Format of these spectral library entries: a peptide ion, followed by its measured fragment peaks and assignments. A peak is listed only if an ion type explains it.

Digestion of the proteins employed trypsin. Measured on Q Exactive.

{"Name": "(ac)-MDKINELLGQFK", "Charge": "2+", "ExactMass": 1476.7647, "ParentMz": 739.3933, "ms2": [[101.0715, 3, "imm(Q)"], [102.0558, 9, "imm(E)"], [104.0533, 12, "imm(M)"], [120.0814, 58, "imm(F)"], [129.1030, 100, "y1-H2O"], [130.0860, 20, "y1-NH3"], [146.0637, 11, "a1"], [147.1130, 24, "y1"], [174.0589, 5, "b1"], [186.0872, 5, "int(GQ)"], [244.0932, 8, "int(NE)"], [244.1291, 31, "int(DK)"], [294.1822, 18, "y2"], [357.1775, 16, "int(INE)"], [399.1686, 4, "b3-H2O"], [404.2307, 4, "y3-H2O"], [470.2608, 5, "int(INEL)"], [479.2631, 19, "y4"], [512.2544, 4, "b4-H2O"], [530.2620, 9, "b4"], [592.3412, 6, "y5"], [948.5117, 20, "y8"]]}
Assignment confidence: 99%

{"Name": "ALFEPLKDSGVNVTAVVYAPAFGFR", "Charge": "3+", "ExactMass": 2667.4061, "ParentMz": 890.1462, "ms2": [[112.0873, 3, "imm(R-NH3)"], [120.0816, 61, "imm(F)"], [136.0758, 13, "imm(Y)"], [141.1023, 8, "int(AP-CO)"], [157.1341, 25, "a2"], [169.0976, 18, "int(AP)"], [173.0921, 9, "int(TA)"], [175.1191, 18, "y1"], [185.1292, 25, "b2"], [214.1189, 6, "int(VN)"], [249.1235, 5, "int(FE-CO)"], [272.1624, 5, "int(VTA)"], [277.1189, 28, "int(FE)"], [316.1659, 3, "int(PAF)"], [332.1966, 16, "b3"], [339.2386, 5, "int(PLK)"], [433.2451, 3, "a4"], [461.2416, 16, "b4"], [677.3461, 12, "y6-NH3"], [685.8686, 7, "b13^2"], [694.3656, 79, "y6"], [727.3795, 4, "b14-H2O^2"], [727.8903, 6, "b14-NH3^2"], [763.4031, 4, "b15-NH3^2"], [765.4093, 33, "y7"], [928.4697, 100, "y8"], [1027.5389, 57, "y9"], [1058.5430, 4, "b10"], [1126.6094, 30, "y10"], [1157.6216, 23, "b11"], [1197.6360, 18, "y11"], [1271.6569, 28, "b12"], [1298.6783, 20, "y12"]]}
Assignment confidence: 99%

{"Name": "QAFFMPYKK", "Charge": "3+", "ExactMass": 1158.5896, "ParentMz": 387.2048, "ms2": [[120.0813, 100, "imm(F)"], [129.1029, 21, "y1-H2O"], [130.0865, 4, "y1-NH3"], [136.0763, 8, "imm(Y)"], [147.1131, 5, "y1"], [182.0930, 6, "b2-H2O"], [200.1029, 2, "b2"], [275.2081, 5, "y2"], [329.1608, 6, "b3-H2O"], [347.1720, 3, "b3"], [438.2742, 1, "y3"], [476.2323, 1, "b4-H2O"], [535.3254, 7, "y4"]]}
Assignment confidence: 99%

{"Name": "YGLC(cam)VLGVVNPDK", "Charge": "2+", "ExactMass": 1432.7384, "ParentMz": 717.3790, "ms2": [[129.1028, 28, "y1-H2O"], [130.0866, 10, "y1-NH3"], [133.0432, 38, "imm(C(cam))"], [136.0761, 68, "imm(Y)"], [143.1179, 7, "int(GL-CO)"], [147.1131, 23, "y1"], [171.1126, 7, "int(GL)"], [185.0921, 5, "int(PD-CO)"], [193.0979, 9, "a2"], [212.1024, 5, "int(NP)"], [213.0884, 8, "int(PD)"], [214.1193, 11, "int(VN)"], [221.0924, 43, "b2"], [232.1125, 34, "int(C(cam)V-CO)"], [256.1658, 5, "int(GVV)"], [260.1071, 22, "int(C(cam)V)"], [262.1407, 16, "y2"], [270.1820, 16, "int(VLG)"], [274.1220, 14, "int(LC(cam))"], [331.1442, 16, "int(GLC(cam))"], [334.1769, 17, "b3"], [341.1834, 13, "y3-H2O"], [359.1932, 100, "y3"], [369.2500, 7, "int(VLGV)"], [373.1904, 9, "int(LC(cam)V)"], [430.2130, 12, "int(GLC(cam)V)"], [455.2245, 6, "y4-H2O"], [456.2100, 18, "y4-NH3"], [473.2385, 39, "y4"], [494.2057, 6, "b4"], [555.2764, 4, "y5-NH3"], [572.3042, 15, "y5"], [728.3961, 48, "y7"], [841.4825, 58, "y8"], [940.5497, 17, "y9"], [1100.5746, 22, "y10"]]}
Assignment confidence: 99%